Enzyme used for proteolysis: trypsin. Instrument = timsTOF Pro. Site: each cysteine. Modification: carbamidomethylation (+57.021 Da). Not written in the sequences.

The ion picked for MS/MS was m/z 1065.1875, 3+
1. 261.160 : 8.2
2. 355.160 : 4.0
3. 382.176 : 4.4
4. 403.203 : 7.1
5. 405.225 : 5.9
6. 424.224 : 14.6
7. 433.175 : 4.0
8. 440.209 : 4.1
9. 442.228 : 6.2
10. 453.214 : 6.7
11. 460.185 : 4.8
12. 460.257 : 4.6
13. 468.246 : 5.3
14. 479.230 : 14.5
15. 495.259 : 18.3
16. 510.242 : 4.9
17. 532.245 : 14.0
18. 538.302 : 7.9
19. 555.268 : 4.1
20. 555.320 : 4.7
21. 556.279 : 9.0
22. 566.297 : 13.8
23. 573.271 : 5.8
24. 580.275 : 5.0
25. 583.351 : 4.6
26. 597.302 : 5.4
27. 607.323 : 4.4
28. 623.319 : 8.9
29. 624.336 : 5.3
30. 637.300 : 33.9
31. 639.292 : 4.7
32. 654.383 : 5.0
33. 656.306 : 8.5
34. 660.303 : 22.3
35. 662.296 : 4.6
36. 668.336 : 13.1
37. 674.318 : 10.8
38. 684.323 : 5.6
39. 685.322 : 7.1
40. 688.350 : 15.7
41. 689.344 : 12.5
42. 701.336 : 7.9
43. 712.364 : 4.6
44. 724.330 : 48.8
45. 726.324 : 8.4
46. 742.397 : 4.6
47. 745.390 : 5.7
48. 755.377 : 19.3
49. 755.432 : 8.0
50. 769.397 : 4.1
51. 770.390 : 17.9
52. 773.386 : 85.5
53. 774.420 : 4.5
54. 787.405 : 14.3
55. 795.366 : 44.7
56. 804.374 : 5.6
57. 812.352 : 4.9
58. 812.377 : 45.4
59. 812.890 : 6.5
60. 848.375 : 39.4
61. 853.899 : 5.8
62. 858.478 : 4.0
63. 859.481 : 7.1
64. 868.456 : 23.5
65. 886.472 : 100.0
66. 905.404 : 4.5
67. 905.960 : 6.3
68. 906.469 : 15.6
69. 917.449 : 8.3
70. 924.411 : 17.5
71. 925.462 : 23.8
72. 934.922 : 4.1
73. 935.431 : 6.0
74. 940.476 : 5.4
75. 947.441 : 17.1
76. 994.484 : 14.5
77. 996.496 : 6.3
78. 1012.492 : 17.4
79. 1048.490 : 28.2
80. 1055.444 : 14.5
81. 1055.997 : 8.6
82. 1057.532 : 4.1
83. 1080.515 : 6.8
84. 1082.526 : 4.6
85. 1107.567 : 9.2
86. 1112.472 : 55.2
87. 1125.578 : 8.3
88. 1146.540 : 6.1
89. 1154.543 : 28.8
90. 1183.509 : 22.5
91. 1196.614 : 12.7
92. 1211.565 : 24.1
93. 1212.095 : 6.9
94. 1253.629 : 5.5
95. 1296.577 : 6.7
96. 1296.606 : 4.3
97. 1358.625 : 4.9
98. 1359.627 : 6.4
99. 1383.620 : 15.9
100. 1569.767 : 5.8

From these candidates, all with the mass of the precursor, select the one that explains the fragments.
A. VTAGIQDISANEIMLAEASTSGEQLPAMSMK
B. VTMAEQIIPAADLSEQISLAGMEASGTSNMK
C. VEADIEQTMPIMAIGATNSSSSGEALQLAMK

Answer: B (VTMAEQIIPAADLSEQISLAGMEASGTSNMK).

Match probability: 99%
Peak identities:
- internal-PAAD, 355.160
- b4, 403.203
- internal-TMAE, 433.175
- internal-AEQI, 442.228
- internal-MAEQ, 460.185
- internal-PAADL, 468.246
- y4, 479.230
- b5, 532.245
- y5, 580.275
- y6, 637.300
- b6, 660.303
- y7, 724.330
- a7, 745.390
- b7-18, 755.377
- b7, 773.386
- y8, 795.366
- y16-17^2, 804.374
- y16^2, 812.890
- a8, 858.478
- b8-18, 868.456
- b8, 886.472
- y9, 924.411
- y10, 1055.444
- y11, 1112.472
- y23^2, 1154.543
- y12, 1183.509
- y13, 1296.606
- y14, 1383.620
- b15, 1569.767